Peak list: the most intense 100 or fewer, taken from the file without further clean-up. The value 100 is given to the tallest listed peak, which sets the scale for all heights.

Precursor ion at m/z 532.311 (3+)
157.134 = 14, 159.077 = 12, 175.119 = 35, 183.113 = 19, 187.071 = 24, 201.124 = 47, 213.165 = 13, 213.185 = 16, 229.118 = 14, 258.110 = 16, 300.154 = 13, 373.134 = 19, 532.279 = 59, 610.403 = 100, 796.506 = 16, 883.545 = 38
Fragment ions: 610.403 = y(5), 796.506 = y(7), 883.545 = y(8), 229.118 = b(2), 300.154 = b(3), 201.124 = a(2), 159.077 = internal DA-CO, 187.071 = internal DA, 258.110 = internal ADA, 373.134 = internal DADA
Best match: LDADAILSSVPPLRK
P(correct): 90%
Explained intensity: 66%; Bonds covered: 5 of 14; Neutral mass: 1593.911 Da; Residues whose order the peaks leave open: L1-D2, D4-L7, S9-V10, P11-K15

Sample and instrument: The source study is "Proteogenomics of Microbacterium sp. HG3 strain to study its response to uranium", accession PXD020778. Sampled organism(s): Microbacterium sp. Experimental condition: strain: HG3. Digestion protease: trypsin. Run on Q Exactive HF.